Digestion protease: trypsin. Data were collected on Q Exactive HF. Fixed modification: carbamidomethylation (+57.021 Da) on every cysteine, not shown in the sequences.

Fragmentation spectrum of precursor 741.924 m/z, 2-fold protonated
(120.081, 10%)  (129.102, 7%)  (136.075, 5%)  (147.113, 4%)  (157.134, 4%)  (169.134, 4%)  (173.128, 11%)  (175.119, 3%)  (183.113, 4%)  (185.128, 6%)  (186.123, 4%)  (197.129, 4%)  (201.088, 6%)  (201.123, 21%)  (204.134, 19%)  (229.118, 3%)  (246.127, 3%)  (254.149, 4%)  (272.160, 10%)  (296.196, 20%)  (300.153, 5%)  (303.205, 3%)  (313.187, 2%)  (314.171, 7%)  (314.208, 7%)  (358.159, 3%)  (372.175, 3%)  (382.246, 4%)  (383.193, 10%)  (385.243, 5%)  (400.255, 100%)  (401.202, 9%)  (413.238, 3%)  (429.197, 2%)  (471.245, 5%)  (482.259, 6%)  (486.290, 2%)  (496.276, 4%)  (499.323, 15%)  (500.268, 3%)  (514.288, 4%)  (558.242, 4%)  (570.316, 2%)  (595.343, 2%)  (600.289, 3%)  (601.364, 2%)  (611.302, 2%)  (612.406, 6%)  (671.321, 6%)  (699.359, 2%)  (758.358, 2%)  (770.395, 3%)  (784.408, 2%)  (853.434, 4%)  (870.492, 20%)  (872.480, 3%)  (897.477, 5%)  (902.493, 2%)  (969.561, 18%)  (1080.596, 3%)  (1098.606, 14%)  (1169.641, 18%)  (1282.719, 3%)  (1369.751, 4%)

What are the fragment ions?
y1-H2O = 129.102 | y1 = 147.113 | IA-CO internal = 157.134 | VP-CO internal = 169.134 | a2 = 173.128 | b2-H2O = 183.113 | IA internal = 185.128 | y2-H2O = 186.123 | VP internal = 197.129 | AE internal = 201.088 | b2 = 201.123 | y2 = 204.134 | EV internal = 229.118 | PVG internal = 254.149 | SIA internal = 272.160 | b3-H2O = 296.196 | AEV internal = 300.153 | y3 = 303.205 | IAE internal = 314.171 | b3 = 314.208 | EVE internal = 358.159 | EEI internal = 372.175 | y4-H2O = 382.246 | b4 = 385.243 | y4 = 400.255 | SIAE internal = 401.202 | IAEV internal = 413.238 | AEVE internal = 429.197 | VEEI internal = 471.245 | a5 = 486.290 | b5-H2O = 496.276 | y5 = 499.323 | b5 = 514.288 | b6-H2O = 595.343 | y6 = 612.406 | b8-H2O = 853.434 | y8 = 870.492 | y9 = 969.561 | y10-H2O = 1080.596 | y10 = 1098.606 | y11 = 1169.641 | y12 = 1282.719 | y13 = 1369.751

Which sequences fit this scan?
ISIAEVEEIVPVGK 0.99

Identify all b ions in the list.
b2, b3, b4 and b5.